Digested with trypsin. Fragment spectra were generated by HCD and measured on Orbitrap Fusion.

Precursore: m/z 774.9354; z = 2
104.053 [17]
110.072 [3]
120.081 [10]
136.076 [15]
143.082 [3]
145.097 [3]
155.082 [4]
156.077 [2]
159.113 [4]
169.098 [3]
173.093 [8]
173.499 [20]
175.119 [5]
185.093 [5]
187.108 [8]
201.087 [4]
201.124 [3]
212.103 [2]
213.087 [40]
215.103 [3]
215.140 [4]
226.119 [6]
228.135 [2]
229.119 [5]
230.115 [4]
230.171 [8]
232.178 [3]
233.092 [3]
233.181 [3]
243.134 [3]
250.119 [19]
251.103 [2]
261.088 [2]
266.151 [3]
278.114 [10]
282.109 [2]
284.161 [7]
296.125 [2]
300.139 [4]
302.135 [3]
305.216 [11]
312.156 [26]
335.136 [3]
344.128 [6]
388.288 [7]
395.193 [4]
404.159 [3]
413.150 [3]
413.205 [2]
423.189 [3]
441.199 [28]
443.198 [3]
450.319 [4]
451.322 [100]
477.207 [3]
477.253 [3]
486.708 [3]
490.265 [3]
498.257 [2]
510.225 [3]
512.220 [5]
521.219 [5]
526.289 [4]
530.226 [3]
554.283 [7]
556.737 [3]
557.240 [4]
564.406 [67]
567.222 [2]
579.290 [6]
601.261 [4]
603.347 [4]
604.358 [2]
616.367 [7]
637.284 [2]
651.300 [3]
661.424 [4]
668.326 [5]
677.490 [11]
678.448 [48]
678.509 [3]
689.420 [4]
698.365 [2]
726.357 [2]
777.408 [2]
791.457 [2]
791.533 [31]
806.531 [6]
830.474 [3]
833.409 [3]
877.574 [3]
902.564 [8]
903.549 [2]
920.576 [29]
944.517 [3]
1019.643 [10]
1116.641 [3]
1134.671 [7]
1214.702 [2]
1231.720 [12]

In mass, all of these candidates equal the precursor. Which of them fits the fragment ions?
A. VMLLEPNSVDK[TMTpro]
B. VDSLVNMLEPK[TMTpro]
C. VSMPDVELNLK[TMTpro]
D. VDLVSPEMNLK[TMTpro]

C; VSMPDVELNLK[TMTpro].

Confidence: 0.99
What each peak is: 104.053 = imm. M, 159.113 = a(2), 169.098 = b(2)-H2O, 185.093 = internal PD-CO, 187.108 = b(2), 201.124 = internal VE-CO, 213.087 = internal PD, 215.103 = internal DV, 215.140 = internal EL-CO, 228.135 = internal LN, 229.119 = internal VE, 243.134 = internal EL, 300.139 = b(3)-H2O, 305.216 = cleaved tag, 312.156 = internal PDV, 344.128 = internal MPD, 441.199 = internal PDVE, 443.198 = internal MPDV, 451.322 = y(1), 512.220 = b(5)-H2O, 530.226 = b(5), 554.283 = internal PDVEL, 564.406 = y(2), 616.367 = y(8)^2+, 661.424 = y(3)-NH3, 668.326 = internal PDVELN, 678.448 = y(3), 791.533 = y(4), 902.564 = y(5)-H2O, 903.549 = y(5)-NH3, 920.576 = y(5), 1019.643 = y(6), 1134.671 = y(7), 1214.702 = y(8)-NH3, 1231.720 = y(8)